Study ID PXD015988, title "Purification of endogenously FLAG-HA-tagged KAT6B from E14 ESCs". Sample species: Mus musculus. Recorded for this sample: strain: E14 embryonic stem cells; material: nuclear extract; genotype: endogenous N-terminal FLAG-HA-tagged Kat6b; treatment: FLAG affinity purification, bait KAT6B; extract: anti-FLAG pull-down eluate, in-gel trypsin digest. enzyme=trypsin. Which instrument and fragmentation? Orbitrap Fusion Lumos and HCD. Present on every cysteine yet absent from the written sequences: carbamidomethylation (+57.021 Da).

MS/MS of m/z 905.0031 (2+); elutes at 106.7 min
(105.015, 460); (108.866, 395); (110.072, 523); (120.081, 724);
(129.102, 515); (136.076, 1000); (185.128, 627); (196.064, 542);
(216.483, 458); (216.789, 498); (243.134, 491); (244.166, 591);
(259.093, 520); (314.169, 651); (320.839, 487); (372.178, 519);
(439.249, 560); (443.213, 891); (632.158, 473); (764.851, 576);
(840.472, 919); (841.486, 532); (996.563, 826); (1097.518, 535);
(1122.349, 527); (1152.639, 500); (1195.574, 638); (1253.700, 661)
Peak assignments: 244.166 [y2], 840.472 [y8], 996.563 [y10], 1152.639 [y12], 1253.700 [y13], 185.128 [b2], 314.169 [b3], 443.213 [b4], 129.102 [y1-H2O]
Best candidate: AIEEITGVGVPELVSAPK
Reliability: 90%
Mods: none; Calculated monoisotopic mass: 1807.9931 Da; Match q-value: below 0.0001; Source protein: Fanconi anemia group D2 protein homolog (Fancd2, Q80V62); Protein's organism: Mus musculus; Measured neutral mass: 1807.992 Da; Stretches of unproven order: A1-I2, G7-V8, G9-V10, P11-A16, P17-K18